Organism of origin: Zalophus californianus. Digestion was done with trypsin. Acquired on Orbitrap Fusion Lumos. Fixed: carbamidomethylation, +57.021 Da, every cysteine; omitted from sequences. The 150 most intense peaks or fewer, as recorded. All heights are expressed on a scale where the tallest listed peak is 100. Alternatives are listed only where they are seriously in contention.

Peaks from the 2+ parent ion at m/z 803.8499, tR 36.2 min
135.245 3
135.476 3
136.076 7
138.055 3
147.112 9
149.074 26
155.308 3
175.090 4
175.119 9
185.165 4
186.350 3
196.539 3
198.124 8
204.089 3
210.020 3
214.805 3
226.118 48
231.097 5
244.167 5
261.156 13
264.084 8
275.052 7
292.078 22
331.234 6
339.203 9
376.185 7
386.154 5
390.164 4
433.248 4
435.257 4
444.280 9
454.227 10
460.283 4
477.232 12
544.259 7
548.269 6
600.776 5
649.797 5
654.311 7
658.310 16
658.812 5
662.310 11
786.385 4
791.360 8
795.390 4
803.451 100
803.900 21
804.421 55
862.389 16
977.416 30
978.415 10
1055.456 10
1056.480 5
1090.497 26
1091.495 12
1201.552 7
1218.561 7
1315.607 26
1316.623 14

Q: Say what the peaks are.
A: 147.112: y1 +K, 261.156: y2 +N, 376.185: y3 +D, 477.232: y4 +T, 548.269: y5 +A, 662.310: y6 +N, 791.360: y7 +E, 862.389: y8 +A, 977.416: y9 +D, 1090.497: y10 +I, 1218.561: y11 +Q, 1315.607: y12 +P, 658.310: y12^2, 292.078: b2 +MC, 1201.552: y11-NH3, 600.776: y11-H2O^2, 649.797: y12-NH3^2, 264.084: a2, 198.124: int(PQ-CO), 226.118: int(PQ), 339.203: int(PQI), 454.227: int(PQID), 654.311: int(PQIDAE), 658.812: y12^2 isotope, 978.415: y9 isotope, 1091.495: y10 isotope

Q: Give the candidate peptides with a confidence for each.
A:
- MCPQIDAENATDNK | 99%

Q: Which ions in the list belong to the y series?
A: y1, y2, y3, y4, y5, y6, y7, y8, y9, y10, y11 and y12.

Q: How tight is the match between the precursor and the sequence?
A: m/z (calc) = 803.8454; error = +5.6 ppm.

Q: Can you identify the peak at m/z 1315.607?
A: m/z 1315.607, ion y12, the last 12 residues (PQIDAENATDNK), charge 1+.

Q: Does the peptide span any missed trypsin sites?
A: Zero.